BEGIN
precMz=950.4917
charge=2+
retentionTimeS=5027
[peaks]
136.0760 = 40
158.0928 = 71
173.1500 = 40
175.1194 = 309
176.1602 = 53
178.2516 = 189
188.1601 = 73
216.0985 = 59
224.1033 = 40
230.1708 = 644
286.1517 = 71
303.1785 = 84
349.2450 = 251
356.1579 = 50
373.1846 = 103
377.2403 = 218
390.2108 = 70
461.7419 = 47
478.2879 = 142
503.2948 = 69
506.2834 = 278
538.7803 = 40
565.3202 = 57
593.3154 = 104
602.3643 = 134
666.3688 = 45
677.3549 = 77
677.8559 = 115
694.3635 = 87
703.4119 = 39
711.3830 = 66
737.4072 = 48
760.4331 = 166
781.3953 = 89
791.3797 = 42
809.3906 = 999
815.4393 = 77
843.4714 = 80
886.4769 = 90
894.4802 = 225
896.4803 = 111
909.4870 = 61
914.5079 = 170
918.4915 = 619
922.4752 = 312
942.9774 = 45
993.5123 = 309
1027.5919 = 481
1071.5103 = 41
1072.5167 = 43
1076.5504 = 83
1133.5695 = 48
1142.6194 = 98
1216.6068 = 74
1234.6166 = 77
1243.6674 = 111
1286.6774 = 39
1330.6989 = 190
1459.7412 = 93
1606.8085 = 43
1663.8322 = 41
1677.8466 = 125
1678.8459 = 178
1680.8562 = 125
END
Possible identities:
  [+229.1629]-FESTDIAM[+15.9949]GTVISQR: 99%
PTMs: a TMT 6/10/11-plex tag on the N-terminus and oxidation on M8; Cleavages seen: 14 of 14; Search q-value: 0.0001; Protein match: FAD:protein FMN transferase (Dhaf_1499, B8FP26); Observed mass: 1898.969 Da; Order taken from the database: none
Ions assigned: 158.0928 -> y1-NH3 | 175.1194 -> y1 | 216.0985 -> internal SQ | 230.1708 -> tag ion | 286.1517 -> y2-NH3 | 303.1785 -> y2 | 349.2450 -> a1 | 373.1846 -> y3-NH3 | 377.2403 -> b1 | 390.2108 -> y3 | 478.2879 -> a2 | 503.2948 -> y4 | 506.2834 -> b2 | 565.3202 -> a3 | 593.3154 -> b3 | 602.3643 -> y5 | 666.3688 -> a4 | 694.3635 -> b4 | 703.4119 -> y6 | 760.4331 -> y7 | 781.3953 -> a5 | 791.3797 -> b5-H2O | 809.3906 -> b5 | 843.4714 -> y8-CH4SO | 894.4802 -> a6 | 914.5079 -> y9-CH4SO | 918.4915 -> parent-CH4SO(2+) | 922.4752 -> b6 | 993.5123 -> b7 | 1027.5919 -> y10-CH4SO | 1076.5504 -> b8-CH4SO | 1133.5695 -> b9-CH4SO | 1142.6194 -> y11-CH4SO | 1234.6166 -> b10-CH4SO | 1243.6674 -> y12-CH4SO | 1330.6989 -> y13-CH4SO | 1459.7412 -> y14-CH4SO

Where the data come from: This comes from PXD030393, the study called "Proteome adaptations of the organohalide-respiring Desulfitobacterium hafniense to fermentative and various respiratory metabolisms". The sample originates from Desulfitobacterium hafniense DCB-2. The protein sample was treated with trypsin for digestion. For these measurements the instrument was Orbitrap Fusion Lumos and fragmentation was done by HCD.